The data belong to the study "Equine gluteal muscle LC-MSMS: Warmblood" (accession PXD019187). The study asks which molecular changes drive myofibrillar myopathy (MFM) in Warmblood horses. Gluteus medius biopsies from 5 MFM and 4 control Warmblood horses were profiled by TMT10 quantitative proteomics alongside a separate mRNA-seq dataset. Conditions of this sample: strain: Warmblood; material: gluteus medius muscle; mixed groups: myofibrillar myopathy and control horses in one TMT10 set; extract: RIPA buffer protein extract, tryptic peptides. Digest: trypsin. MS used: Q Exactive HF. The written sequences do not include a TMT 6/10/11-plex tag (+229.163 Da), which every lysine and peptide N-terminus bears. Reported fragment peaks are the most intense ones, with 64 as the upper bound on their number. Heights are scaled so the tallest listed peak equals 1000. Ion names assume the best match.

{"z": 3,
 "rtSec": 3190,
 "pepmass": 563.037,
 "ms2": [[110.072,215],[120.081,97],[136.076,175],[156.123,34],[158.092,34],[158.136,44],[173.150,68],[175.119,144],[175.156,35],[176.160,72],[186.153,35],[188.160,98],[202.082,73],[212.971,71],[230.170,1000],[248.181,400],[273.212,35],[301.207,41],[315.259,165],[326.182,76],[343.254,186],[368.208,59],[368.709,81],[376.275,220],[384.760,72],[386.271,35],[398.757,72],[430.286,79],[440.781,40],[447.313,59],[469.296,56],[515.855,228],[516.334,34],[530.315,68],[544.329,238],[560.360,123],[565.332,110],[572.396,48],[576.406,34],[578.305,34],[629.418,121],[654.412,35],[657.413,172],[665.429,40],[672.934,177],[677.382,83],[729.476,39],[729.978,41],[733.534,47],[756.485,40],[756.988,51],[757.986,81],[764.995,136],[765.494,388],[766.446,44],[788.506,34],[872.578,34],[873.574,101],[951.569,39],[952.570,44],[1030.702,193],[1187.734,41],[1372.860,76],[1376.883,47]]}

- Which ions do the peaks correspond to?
  - cleaved tag, 230.170
- a_1+, 315.259
- b_1+, 343.254
- y_1+, 376.275
- b_2+, 430.286
- y_5++, 515.855
- a_3+, 516.334
- b_3+, 544.329
- y_6++, 572.396
- y_7++, 629.418
- b_4+, 657.413
- y_8++, 672.934
- y_2+, 733.534
- y_5+, 1030.702

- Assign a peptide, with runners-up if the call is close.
  ISNLPTVKK (confidence 0.99)